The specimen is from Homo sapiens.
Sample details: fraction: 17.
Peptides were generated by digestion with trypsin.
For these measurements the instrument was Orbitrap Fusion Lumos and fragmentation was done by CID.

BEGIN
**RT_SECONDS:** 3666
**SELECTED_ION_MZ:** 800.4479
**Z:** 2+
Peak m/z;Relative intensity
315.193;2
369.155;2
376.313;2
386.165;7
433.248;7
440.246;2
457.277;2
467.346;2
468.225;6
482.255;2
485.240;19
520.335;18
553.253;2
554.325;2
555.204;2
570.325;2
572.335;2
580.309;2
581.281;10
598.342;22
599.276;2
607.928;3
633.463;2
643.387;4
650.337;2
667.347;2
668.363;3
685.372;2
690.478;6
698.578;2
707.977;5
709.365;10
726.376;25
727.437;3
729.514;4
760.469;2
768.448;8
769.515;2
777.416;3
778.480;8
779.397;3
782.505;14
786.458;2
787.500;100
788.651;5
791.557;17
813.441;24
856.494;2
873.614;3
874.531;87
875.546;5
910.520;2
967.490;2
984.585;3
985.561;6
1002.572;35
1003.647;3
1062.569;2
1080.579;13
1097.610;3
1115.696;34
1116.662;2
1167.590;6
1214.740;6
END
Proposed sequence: NAEAVLQSPGLSGK(tmt)
ID confidence: 99%
Could also be: none
Elemental formula: C66[13C]4H119N18[15N]O23
Monoisotopic mass: 1598.8831 Da
Precursor error: -1.1 ppm
Share of listed intensity explained: 77%
Backbone bonds with an ion: 9 of 13
Organism: Homo sapiens
Order taken from the database: N1-E3, P9-G10, G13-K14
Identified fragments: b4-NH3 at 369.155 | b4 at 386.165 | b5-NH3 at 468.225 | b5 at 485.240 | y3 at 520.335 | a6 at 570.325 | b6-H2O at 580.309 | b6-NH3 at 581.281 | b6 at 598.342 | y11++ at 643.387 | b7-NH3 at 709.365 | b7 at 726.376 | y6 at 787.500 | b8 at 813.441 | y7-H2O at 856.494 | y7 at 874.531 | y7 iso1 at 875.546 | b10 at 967.490 | y8-H2O at 984.585 | y8-NH3 at 985.561 | y8 at 1002.572 | b11-H2O at 1062.569 | b11 at 1080.579 | y9-H2O at 1097.610 | y9 at 1115.696 | b12 at 1167.590 | y10 at 1214.740